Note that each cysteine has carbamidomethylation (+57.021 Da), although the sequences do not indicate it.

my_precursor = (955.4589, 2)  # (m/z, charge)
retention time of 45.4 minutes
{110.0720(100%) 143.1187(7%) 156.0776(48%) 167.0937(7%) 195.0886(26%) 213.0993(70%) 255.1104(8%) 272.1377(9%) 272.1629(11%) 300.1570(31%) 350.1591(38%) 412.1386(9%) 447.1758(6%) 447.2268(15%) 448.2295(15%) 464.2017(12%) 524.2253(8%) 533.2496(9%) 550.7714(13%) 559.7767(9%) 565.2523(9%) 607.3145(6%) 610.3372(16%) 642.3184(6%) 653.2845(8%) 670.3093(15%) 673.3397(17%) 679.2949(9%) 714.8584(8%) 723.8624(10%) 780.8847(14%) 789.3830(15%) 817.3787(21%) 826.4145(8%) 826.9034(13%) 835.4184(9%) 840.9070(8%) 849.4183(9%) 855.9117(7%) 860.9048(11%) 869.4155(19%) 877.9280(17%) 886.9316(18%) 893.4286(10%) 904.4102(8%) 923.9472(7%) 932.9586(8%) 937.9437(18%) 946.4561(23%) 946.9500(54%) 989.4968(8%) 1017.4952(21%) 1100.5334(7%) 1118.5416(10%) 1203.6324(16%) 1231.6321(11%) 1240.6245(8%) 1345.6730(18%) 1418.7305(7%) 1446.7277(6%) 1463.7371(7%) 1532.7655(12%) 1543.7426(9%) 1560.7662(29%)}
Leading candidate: DRFNHFSLTLNTNHGH
Match probability: 98%
Mods: none
Error: +2.8 ppm
Cleavages seen: 13 of 15
Protein match: Glucose-6-phosphate isomerase (GPI, P06744)
Residues whose order the peaks leave open: D1-R2, F3-N4
Annotated peaks: y1 (156.0776) | y2 (213.0993) | y3 (350.1591) | y4 (464.2017) | y5 (565.2523) | y6 (679.2949) | y8 (893.4286) | y11 (1240.6245) | b2 (272.1377) | b4 (533.2496) | b5 (670.3093) | b6 (817.3787) | b7 (904.4102) | b8 (1017.4952) | b9 (1118.5416) | b9++ (559.7767) | b10 (1231.6321) | b11 (1345.6730) | b11++ (673.3397) | b12 (1446.7277) | b12++ (723.8624) | b13 (1560.7662) | b13++ (780.8847) | b14++ (849.4183) | b15++ (877.9280) | y2-H2O (195.0886) | y4-NH3 (447.1758) | b2-NH3 (255.1104) | b5-NH3 (653.2845) | b9-H2O (1100.5334) | b9-H2O++ (550.7714) | b10-H2O++ (607.3145) | b12-H2O++ (714.8584) | b13-NH3 (1543.7426) | b14-NH3++ (840.9070) | b15-NH3++ (869.4155) | a5 (642.3184) | a6 (789.3830) | a8 (989.4968) | a10 (1203.6324) | a12 (1418.7305) | a13 (1532.7655) | precursor-H2O++ (946.4561) | precursor-NH3++ (946.9500) | imm H (110.0720)

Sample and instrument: Species of origin: Homo sapiens. Sample details: clinical group: histologically normal; time: adult; material: heart; extract: basic reversed-phase peptide fractionation; method: basic reversed-phase fractionation, LTQ Orbitrap Velos; fraction: 20. Peptide fragmentation: HCD.